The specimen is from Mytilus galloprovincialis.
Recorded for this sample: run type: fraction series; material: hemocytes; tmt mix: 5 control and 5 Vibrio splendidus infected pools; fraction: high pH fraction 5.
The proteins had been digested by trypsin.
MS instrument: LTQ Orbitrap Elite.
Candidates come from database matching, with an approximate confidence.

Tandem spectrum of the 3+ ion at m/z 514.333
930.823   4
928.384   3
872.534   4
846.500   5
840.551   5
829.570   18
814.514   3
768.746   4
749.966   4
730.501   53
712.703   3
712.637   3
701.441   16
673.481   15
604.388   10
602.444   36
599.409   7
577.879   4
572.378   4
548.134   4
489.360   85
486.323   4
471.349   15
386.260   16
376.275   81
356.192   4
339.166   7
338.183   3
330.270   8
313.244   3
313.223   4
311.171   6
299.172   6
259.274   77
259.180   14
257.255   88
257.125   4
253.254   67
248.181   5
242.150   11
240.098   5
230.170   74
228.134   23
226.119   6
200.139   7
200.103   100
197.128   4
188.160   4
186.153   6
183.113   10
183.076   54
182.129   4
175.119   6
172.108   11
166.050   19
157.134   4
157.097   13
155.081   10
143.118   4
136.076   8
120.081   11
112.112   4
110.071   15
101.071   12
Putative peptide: LK(+229.16)QQIPDIK(+229.16)
Estimated confidence: 0.50
Close rivals: IK(+229.16)QQLPDIK(+229.16) (confidence 0.50)
Neutral mass: 1539.977 Da
Peak annotations (best match):
* 101.071 = imm(Q)
* 230.170 = intact tag
* 376.275 = y1
* 471.349 = b2
* 489.360 = y2
* 599.409 = b3
* 604.388 = y3
* 701.441 = y4
* 840.551 = b5